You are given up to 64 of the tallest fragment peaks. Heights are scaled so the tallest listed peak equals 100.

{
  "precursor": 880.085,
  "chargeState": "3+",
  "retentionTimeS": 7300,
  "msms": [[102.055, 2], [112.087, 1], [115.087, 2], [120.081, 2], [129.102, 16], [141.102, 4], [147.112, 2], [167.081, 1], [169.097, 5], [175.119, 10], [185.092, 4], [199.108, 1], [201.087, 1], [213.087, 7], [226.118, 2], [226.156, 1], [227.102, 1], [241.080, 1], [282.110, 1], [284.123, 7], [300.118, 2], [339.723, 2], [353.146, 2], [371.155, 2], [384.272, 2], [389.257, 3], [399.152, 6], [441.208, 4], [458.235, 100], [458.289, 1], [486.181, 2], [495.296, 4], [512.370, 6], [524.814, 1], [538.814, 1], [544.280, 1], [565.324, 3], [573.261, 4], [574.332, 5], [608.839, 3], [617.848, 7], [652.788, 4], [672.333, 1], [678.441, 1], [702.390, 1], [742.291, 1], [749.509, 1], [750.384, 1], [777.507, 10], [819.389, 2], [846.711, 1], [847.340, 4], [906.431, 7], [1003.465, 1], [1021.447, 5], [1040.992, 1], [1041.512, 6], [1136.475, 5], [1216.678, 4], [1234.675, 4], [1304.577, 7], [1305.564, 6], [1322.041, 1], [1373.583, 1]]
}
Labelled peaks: 175.119 -> y1 +R, 458.235 -> y4 +PGE, 573.261 -> y5 +D, 672.333 -> y6 +V, 819.389 -> y7 +F, 906.431 -> y8 +S, 1021.447 -> y9 +D, 1136.475 -> y10 +D, 1304.577 -> y12 +PA, 652.788 -> y12(2+), 384.272 -> b3 +VKR, 512.370 -> b4 +K, 544.280 -> b9(2+), 441.208 -> y4-17, 1003.465 -> y9-18, 1373.583 -> y13-18, 678.441 -> b6-98, 339.723 -> b6-98(2+), 777.507 -> b7-98, 389.257 -> b7-98(2+), 495.296 -> b9-98(2+), 538.814 -> b10-98(2+), 574.332 -> b11-98(2+), 1234.675 -> b12-98, 617.848 -> b12-98(2+), 141.102 -> int. PA-28, 167.081 -> int. SP-18, 169.097 -> int. PA, 185.092 -> int. SP, 213.087 -> int. PD, 226.156 -> int. KP, 282.110 -> int. PDS-18, 284.123 -> int. PAD, 300.118 -> int. PDS, 371.155 -> int. PDSA, 399.152 -> int. PADD, 486.181 -> int. PADDS, 102.055 -> immonium E, 112.087 -> immonium R-17, 120.081 -> immonium F
Best match: VKRKPS(+79.97)VPDSASPADDSFVDPGER with an M+2 precursor
ID confidence: 0.99
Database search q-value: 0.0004
Protein match: SH2/SH3 adapter protein NCK1 (NCK1, P16333)
Protein's organism: Homo sapiens
Residues the ladder does not order: V1-R3, P5-D9, S10-S12, P13-A14, P21-E23

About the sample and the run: Sample organism: Homo sapiens. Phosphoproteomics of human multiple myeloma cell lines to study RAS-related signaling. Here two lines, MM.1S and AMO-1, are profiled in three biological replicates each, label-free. The sample: health: multiple myeloma; strain: AMO-1; extract: phosphopeptide enrichment (Fe3+-IMAC). Cleaved with trypsin. Acquisition: HCD on Q Exactive Plus.